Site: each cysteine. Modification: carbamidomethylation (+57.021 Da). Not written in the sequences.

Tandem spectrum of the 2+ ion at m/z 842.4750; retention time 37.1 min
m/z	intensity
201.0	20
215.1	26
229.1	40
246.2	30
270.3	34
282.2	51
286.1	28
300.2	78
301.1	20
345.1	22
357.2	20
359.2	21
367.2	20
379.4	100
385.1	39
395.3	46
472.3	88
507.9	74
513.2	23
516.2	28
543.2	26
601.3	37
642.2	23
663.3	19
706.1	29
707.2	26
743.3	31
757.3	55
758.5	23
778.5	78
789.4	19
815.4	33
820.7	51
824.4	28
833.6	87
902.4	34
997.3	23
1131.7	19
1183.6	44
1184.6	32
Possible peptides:
1. VVTLAGEAADRELIAR	0.99
Mods: none | Elemental formula: C72H126N22O24 | Bond coverage: 8 of 15 | Organism: Bacillus subtilis | Observed mass: 1682.935 Da | Residues the ladder does not order: L4-E7, A8-D10, A15-R16
Peak identities:
201.0	20	none
215.1	26	none
229.1	40	none
246.2	30	y(2)
270.3	34	none
282.2	51	b(3)-H2O
286.1	28	none
300.2	78	b(3)
301.1	20	none
345.1	22	none
357.2	20	none
359.2	21	y(3)
367.2	20	none
379.4	100	none
385.1	39	none
395.3	46	b(4)-H2O
472.3	88	y(4)
507.9	74	y(9)(2+)
513.2	23	a(6)
516.2	28	none
543.2	26	none
601.3	37	y(5)
642.2	23	a(7)
663.3	19	b(13)(2+)
706.1	29	none
707.2	26	none
743.3	31	y(14)(2+)
757.3	55	y(6)
758.5	23	y(6) 13C
778.5	78	none
789.4	19	none
815.4	33	none
820.7	51	none
824.4	28	none
833.6	87	parent-H2O(2+)
902.4	34	none
997.3	23	none
1131.7	19	none
1183.6	44	none
1184.6	32	none

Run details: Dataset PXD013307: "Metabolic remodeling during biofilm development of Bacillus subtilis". The sample was taken from Bacillus subtilis subsp. subtilis NCIB 3610 = ATCC 6051 = DSM 10. The sample: strain: NCIB 3610; material: pellicle biofilm cells; time: 32 h. The proteins were cleaved with trypsin. The spectra were recorded with HCD fragmentation. Expect fragment mass errors of up to 0.5 m/z.